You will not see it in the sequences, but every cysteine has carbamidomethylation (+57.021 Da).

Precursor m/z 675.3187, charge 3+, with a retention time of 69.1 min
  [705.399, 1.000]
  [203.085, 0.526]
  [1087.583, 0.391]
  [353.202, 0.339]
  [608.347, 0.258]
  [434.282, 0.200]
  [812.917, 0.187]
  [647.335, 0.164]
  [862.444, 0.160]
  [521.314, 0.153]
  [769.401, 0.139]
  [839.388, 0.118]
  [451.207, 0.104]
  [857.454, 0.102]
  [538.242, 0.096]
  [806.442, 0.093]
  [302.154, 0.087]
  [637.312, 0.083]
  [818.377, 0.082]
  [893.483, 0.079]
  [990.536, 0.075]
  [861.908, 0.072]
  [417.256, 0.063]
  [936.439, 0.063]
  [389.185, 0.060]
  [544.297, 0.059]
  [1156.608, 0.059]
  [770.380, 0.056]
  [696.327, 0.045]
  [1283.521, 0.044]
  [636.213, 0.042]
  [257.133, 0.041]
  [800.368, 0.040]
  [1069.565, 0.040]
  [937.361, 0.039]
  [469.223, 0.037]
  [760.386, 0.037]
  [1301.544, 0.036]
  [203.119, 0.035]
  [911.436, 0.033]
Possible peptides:
* AMVSPFHS(+79.97)PPSTPSSPGVR(+6.02) 99%
PTMs: phosphorylation on S8 and a heavy SILAC label on R19; Calculated monoisotopic mass: 2022.9330 Da; Precursor mass error: +0.6 ppm; Cleavages seen: 12 of 18; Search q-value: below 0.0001; Protein: CapZ-interacting protein (RCSD1, Q6JBY9); Location: 113-131; Species: Homo sapiens; Residues whose order the peaks leave open: A1-M2, P5-F6, H7-S8, P16-R19
Peaks accounted for:
  [705.399, 1.000] y7
  [203.085, 0.526] b2
  [1087.583, 0.391] y11
  [353.202, 0.339] y7 2+
  [608.347, 0.258] y6
  [434.282, 0.200] y4
  [812.917, 0.187] y16-H3PO4 2+
  [647.335, 0.164] y13-H3PO4 2+
  [862.444, 0.160] y17-H3PO4 2+
  [521.314, 0.153] y5
  [769.401, 0.139] y15-H3PO4 2+
  [839.388, 0.118] b8-H3PO4
  [451.207, 0.104] ?
  [857.454, 0.102] ?
  [538.242, 0.096] ?
  [806.442, 0.093] y8
  [302.154, 0.087] b3
  [637.312, 0.083] ?
  [818.377, 0.082] y15 2+
  [893.483, 0.079] y9
  [990.536, 0.075] y10
  [861.908, 0.072] y16 2+
  [417.256, 0.063] y4-NH3
  [936.439, 0.063] b9-H3PO4
  [389.185, 0.060] b4
  [544.297, 0.059] y11 2+
  [1156.608, 0.059] y12-H3PO4
  [770.380, 0.056] ?
  [696.327, 0.045] y13 2+
  [1283.521, 0.044] ?
  [636.213, 0.042] ?
  [257.133, 0.041] ?
  [800.368, 0.040] ?
  [1069.565, 0.040] y11-H2O
  [937.361, 0.039] b8
  [469.223, 0.037] int. SPFH
  [760.386, 0.037] ?
  [1301.544, 0.036] b12-H2O
  [203.119, 0.035] ?
  [911.436, 0.033] y17 2+

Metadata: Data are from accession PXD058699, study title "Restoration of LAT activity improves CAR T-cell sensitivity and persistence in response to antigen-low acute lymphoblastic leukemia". The sample is from Homo sapiens. Sample details: strain: Jurkat (CD22BBz CAR clone) co-incubated with NALM6; material: cells; time: 15 min co-incubation; extract: phosphopeptides (TiO2 and Fe-NTA enrichment); fraction: high pH fraction 5. Proteins were digested with trypsin. The spectra come from Q Exactive HF-X, and fragmentation was by HCD.